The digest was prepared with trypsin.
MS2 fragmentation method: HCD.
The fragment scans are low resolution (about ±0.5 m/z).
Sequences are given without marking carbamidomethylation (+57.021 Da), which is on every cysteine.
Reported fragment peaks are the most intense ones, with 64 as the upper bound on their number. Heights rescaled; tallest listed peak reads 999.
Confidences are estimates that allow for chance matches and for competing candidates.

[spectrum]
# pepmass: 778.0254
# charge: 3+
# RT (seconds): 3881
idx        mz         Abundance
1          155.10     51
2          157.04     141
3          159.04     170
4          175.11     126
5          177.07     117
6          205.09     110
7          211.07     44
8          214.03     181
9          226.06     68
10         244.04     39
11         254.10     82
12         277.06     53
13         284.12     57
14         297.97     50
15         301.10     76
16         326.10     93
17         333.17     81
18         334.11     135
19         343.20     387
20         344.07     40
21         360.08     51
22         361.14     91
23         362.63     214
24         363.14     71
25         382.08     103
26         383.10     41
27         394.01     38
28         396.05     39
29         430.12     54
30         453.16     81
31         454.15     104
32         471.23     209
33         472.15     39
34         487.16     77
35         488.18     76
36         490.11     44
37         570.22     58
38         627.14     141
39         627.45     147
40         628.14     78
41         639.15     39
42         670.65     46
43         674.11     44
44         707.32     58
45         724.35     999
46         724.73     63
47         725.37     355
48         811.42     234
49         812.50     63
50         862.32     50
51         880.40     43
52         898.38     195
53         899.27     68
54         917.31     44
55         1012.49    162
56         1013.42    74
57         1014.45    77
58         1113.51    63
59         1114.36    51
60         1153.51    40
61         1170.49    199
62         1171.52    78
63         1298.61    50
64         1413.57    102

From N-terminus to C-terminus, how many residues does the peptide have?
It has 22 residues.

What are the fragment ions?
157.04,b1+
159.04,Imm-W
175.11,y1+
214.03,b2+
326.10,y3-NH3+
333.17,a3+
343.20,y3+
361.14,b3+
362.63,y7++
453.16,y4-H2O+
454.15,y4-NH3+
471.23,y4+
490.11,b4+
570.22,y5+
627.45,y6+
724.35,y7+
811.42,y8+
812.50,y8+ isotope
880.40,y9-H2O+
898.38,y9+
899.27,y9+ isotope
1012.49,y10+
1013.42,y10+ isotope
1113.51,y11+
1114.36,y11+ isotope
1153.51,y12-NH3+
1170.49,y12+
1171.52,y12+ isotope
1298.61,y14+
1413.57,y15+

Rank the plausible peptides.
[Carbamyl]-IGFEWNEDGAGTNSSPGVQPAR
Conf.: fairly confident

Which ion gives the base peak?
m/z 724.35 = y7+; the last 7 residues (PGVQPAR), charge 1+.

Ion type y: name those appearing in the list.
y1, y3, y4, y5, y6, y7, y8, y9, y10, y11, y12, y14 and y15.